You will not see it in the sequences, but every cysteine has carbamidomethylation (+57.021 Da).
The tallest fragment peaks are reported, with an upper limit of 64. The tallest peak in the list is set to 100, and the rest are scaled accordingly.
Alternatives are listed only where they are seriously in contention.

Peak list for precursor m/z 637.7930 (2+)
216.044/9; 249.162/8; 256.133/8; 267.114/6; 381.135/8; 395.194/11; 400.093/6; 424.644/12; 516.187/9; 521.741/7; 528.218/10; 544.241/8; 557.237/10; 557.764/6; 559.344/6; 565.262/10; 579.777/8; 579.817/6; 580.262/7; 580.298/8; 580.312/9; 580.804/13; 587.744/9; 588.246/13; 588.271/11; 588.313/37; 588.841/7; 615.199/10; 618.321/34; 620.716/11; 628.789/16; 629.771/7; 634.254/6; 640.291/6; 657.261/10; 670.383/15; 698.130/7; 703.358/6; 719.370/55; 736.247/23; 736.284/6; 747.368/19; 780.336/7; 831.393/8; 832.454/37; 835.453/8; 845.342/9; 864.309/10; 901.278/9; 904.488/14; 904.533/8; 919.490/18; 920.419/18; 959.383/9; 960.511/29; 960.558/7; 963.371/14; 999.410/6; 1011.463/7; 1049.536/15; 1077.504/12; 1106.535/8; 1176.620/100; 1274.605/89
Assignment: AY[+79.9663]GALTENVTR 99%
Monoisotopic mass: 1273.5704 Da | Precursor error: +0.8 ppm | Protein match: Mitogen-activated protein kinase kinase kinase 2 (MAP3K2, Q9Y2U5) | Observed mass: 1273.571 Da | Order not shown by the fragments: A1-Y2, G3-A4, E7-V9, T10-R11
Fragment annotation:
* 216.044 = Y(ph) immonium
* 618.321 = y5
* 628.789 = p-H2O++
* 657.261 = b6
* 719.370 = y6
* 832.454 = y7
* 960.511 = y9
* 999.410 = b9

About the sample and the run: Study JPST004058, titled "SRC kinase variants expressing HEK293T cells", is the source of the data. The sample was taken from Homo sapiens. The sample: strain: HEK293T; material: cell lysate; extract: TiO2 phosphopeptide enrichment. Digestion was done with trypsin.